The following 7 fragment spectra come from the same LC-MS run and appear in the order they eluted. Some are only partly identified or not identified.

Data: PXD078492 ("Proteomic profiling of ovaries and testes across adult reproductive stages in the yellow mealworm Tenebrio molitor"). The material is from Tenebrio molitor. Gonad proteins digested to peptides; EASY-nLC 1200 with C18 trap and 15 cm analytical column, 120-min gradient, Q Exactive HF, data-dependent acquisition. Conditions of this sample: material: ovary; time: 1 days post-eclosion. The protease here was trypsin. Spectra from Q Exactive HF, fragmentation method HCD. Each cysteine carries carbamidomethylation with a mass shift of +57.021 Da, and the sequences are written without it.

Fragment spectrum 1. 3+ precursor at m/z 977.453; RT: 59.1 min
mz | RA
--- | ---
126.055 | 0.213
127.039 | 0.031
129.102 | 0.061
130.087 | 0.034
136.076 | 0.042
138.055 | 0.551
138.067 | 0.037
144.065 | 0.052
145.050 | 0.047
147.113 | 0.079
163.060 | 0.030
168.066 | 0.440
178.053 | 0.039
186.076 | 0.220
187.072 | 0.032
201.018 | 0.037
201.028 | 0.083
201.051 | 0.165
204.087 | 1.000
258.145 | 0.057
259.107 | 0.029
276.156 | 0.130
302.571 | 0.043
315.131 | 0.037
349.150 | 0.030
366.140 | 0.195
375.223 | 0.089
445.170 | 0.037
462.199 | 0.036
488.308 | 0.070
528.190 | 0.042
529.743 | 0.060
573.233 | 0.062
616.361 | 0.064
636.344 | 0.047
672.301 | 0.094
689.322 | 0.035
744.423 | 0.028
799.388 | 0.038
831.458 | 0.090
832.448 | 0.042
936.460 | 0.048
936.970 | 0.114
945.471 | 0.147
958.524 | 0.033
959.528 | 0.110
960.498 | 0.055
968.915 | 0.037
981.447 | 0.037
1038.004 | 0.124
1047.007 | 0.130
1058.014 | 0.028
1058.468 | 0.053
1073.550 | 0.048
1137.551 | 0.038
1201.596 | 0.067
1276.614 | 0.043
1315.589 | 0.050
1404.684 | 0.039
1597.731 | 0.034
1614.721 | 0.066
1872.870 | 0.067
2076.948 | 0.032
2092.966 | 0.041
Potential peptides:
1) QFGEQVQNQSQQLVEK plus an N-glycan near 1038 Da; its composition is open, taking the precursor as the M+2 isotope peak | fairly high
Labelled peaks: 129.10 [y1-18], 130.09 [y1-17], 138.06 [HexNAc fragment], 144.07 [HexNAc fragment], 147.11 [y1], 168.07 [HexNAc-2H2O], 186.08 [HexNAc-H2O], 187.07 [GE internal], 204.09 [HexNAc], 258.15 [y2-18], 259.11 [b2-17], 276.16 [y2], 315.13 [GEQ internal], 366.14 [HexHexNAc], 375.22 [y3], 445.17 [b4-17], 462.20 [b4], 488.31 [y4], 528.19 [Hex2HexNAc], 573.23 [b5-17], 616.36 [y5], 672.30 [b6-17], 689.32 [b6], 744.42 [y6], 799.39 [b7-18], 831.46 [y7], 945.47 [Y0^2+], 959.53 [y8], 1047.01 [Y1^2+], 1073.55 [y9], 1201.60 [y10], 1597.73 [b14-17]

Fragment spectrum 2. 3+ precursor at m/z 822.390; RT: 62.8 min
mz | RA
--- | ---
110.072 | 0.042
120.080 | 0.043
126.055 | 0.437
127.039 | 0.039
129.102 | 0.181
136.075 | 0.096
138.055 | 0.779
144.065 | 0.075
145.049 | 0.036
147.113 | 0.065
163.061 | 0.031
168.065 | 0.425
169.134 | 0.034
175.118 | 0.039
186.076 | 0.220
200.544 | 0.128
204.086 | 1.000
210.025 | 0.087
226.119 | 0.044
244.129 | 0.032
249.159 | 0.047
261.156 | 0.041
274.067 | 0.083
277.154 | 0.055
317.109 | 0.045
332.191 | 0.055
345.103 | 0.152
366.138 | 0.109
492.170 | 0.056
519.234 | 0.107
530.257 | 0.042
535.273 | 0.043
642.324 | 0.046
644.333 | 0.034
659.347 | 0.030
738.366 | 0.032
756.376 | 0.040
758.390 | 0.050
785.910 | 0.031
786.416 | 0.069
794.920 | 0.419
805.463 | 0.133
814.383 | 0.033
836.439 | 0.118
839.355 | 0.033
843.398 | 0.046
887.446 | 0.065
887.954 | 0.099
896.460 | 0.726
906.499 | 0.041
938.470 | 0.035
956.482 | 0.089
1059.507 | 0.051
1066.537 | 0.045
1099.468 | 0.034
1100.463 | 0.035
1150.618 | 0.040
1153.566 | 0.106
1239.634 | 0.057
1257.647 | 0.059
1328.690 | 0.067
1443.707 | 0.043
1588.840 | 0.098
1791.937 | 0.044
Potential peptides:
1) LYLDHNSISTIANK plus an N-glycan near 876 Da; its composition is open | fairly high
Labelled peaks: 110.07 [H immonium], 129.10 [y1-18], 136.08 [Y immonium], 138.06 [HexNAc fragment], 144.07 [HexNAc fragment], 147.11 [y1], 168.07 [HexNAc-2H2O], 186.08 [HexNAc-H2O], 204.09 [HexNAc], 244.13 [y2-17], 249.16 [a2], 261.16 [y2], 277.15 [b2], 332.19 [y3], 366.14 [HexHexNAc], 642.32 [b5], 794.92 [Y0^2+], 843.40 [b7], 896.46 [Y1^2+], 938.47 [b8-18], 956.48 [b8], 1239.63 [b11-18], 1257.65 [b11], 1328.69 [b12], 1588.84 [Y0]

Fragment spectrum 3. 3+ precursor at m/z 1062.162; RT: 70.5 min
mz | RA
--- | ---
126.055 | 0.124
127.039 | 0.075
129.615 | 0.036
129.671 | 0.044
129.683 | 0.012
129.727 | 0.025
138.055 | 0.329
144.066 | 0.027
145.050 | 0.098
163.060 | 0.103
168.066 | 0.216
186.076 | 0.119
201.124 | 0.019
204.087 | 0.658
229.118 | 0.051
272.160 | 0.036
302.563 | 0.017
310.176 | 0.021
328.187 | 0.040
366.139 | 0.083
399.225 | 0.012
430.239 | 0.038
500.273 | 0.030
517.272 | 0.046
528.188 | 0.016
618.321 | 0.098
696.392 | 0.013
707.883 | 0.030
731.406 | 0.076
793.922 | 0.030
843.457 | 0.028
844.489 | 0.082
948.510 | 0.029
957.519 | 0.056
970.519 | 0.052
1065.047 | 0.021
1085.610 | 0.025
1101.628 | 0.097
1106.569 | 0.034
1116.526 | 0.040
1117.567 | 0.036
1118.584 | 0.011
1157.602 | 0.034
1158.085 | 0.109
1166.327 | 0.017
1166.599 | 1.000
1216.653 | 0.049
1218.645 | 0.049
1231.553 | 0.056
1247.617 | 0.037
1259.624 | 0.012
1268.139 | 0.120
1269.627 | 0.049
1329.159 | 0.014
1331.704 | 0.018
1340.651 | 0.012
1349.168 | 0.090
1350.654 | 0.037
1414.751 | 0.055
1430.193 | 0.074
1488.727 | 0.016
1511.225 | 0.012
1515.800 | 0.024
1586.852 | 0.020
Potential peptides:
1) NRN[+1054.3700]ISVNDDGSILITSPTGR isolated at M+1 | fairly high
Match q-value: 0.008; Residues the ladder does not order: N1-D8, G10-I12, P17-R20
Labelled peaks: 138.06 [HexNAc fragment], 144.07 [HexNAc fragment], 168.07 [HexNAc-2H2O], 186.08 [HexNAc-H2O], 201.12 [IS internal], 204.09 [HexNAc], 366.14 [HexHexNAc], 399.23 [ITSP internal], 430.24 [y4], 517.27 [y5], 528.19 [Hex2HexNAc], 618.32 [y6], 731.41 [y7], 844.49 [y8], 1065.05 [Y0^2+], 1101.63 [y11], 1166.60 [Y1^2+], 1216.65 [y12], 1268.14 [Y2^2+], 1349.17 [Y3^2+], 1430.19 [Y4^2+]

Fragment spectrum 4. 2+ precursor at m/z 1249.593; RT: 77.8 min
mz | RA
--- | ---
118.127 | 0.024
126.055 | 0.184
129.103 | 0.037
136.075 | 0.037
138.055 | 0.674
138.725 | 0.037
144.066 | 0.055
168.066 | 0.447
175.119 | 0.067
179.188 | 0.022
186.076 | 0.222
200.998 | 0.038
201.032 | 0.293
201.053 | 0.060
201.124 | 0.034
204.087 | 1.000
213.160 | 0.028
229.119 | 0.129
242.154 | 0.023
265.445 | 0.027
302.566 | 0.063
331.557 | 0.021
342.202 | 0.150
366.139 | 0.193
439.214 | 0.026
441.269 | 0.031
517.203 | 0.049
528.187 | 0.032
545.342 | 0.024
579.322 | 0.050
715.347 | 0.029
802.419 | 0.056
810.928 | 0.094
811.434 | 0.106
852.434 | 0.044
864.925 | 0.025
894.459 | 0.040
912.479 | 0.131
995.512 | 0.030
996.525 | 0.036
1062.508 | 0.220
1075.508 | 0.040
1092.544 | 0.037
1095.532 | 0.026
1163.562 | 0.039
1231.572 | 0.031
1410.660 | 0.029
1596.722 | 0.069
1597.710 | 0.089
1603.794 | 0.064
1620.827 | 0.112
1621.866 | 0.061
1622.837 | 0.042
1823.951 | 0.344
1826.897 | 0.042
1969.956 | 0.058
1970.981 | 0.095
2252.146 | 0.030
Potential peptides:
1) DLLVANTTVDEFKR plus an N-glycan near 876 Da; its composition is open, taking the precursor as the M+1 isotope peak | fairly high
Labelled peaks: 138.06 [HexNAc fragment], 144.07 [HexNAc fragment], 168.07 [HexNAc-2H2O], 175.12 [y1], 186.08 [HexNAc-H2O], 201.12 [a2], 204.09 [HexNAc], 213.16 [LV internal], 229.12 [b2], 342.20 [b3], 366.14 [HexHexNAc], 441.27 [b4], 528.19 [Hex2HexNAc], 579.32 [y4], 810.93 [Y0^2+], 811.43 [Y0^2+ isotope], 894.46 [y7], 912.48 [Y1^2+], 995.51 [y8], 1092.54 [y9-17], 1163.56 [y10-17], 1823.95 [Y1]

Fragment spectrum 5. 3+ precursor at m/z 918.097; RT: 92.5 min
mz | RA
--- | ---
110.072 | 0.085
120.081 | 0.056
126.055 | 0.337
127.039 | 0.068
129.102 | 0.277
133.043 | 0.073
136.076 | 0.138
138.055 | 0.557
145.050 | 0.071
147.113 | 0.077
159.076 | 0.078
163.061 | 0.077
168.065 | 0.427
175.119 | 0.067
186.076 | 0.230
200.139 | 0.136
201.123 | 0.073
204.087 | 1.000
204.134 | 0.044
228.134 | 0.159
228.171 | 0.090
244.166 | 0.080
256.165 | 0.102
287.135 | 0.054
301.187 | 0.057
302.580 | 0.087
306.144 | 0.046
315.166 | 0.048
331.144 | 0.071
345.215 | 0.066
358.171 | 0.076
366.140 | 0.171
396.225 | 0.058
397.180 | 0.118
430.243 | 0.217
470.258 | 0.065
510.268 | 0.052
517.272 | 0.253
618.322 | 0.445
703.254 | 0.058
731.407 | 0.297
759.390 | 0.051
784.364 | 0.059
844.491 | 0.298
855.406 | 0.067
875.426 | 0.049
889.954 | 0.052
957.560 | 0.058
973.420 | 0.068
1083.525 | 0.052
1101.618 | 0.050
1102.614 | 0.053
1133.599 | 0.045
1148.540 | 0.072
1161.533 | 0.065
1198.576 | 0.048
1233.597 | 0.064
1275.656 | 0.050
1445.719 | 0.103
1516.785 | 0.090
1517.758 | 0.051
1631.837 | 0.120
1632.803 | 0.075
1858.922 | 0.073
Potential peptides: none found

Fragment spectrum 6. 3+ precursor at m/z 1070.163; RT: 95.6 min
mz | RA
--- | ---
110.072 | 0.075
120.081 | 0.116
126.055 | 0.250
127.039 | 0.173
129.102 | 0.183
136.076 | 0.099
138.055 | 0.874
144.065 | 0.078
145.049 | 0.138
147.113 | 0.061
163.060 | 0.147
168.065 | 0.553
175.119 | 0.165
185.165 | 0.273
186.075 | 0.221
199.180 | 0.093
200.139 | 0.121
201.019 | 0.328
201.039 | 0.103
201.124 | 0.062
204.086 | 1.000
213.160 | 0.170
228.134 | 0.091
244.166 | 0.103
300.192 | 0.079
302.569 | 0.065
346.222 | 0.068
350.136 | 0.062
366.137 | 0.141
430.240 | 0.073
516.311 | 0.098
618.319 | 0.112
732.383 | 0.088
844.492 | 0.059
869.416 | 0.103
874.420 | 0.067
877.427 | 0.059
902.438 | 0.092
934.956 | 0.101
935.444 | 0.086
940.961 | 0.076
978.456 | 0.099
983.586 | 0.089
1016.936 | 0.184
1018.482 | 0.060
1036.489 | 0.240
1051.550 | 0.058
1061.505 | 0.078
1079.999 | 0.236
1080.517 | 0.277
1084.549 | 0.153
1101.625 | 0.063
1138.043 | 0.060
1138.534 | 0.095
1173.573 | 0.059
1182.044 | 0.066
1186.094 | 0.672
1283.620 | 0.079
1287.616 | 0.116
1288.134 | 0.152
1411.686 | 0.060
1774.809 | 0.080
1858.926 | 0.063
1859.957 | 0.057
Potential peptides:
1) VISPGDYLDKAN[+1038.3751]YTDVIER isolated at M+2 | fairly high
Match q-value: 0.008; Residues the ladder does not order: V1-I2, P4-K10, A11-Y13, T14-D15, V16-E18
Labelled peaks: 136.08 [Y immonium], 138.06 [HexNAc fragment], 144.07 [HexNAc fragment], 168.07 [HexNAc-2H2O], 175.12 [y1], 185.17 [a2], 186.08 [HexNAc-H2O], 200.14 [KA internal], 201.12 [IS internal], 204.09 [HexNAc], 213.16 [b2], 300.19 [b3], 366.14 [HexHexNAc], 516.31 [y4], 732.38 [y6], 877.43 [y7-18], 934.96 [y16^2+], 978.46 [y17^2+], 1080.52 [y9], 1084.55 [Y0^2+], 1186.09 [Y1^2+], 1287.62 [Y2^2+]

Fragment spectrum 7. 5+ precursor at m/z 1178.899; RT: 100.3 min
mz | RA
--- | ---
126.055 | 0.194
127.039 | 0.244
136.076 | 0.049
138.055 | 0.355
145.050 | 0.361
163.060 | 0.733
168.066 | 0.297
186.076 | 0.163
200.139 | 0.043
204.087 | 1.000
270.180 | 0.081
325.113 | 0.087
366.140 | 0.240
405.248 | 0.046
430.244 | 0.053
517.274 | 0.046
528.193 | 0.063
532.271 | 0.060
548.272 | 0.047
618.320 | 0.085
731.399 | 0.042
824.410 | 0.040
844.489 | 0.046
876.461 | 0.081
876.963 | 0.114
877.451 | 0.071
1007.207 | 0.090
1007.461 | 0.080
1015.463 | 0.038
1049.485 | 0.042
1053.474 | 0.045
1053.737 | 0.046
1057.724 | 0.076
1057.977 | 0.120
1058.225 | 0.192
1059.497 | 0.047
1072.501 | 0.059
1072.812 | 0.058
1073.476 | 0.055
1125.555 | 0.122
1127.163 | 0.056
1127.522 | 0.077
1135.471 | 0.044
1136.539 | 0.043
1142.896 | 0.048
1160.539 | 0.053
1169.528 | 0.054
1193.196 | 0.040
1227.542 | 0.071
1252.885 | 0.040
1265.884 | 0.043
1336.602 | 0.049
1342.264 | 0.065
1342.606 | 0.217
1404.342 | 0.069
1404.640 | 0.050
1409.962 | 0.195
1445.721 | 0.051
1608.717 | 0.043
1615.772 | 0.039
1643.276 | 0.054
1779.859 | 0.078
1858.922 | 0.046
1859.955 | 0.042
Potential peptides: none found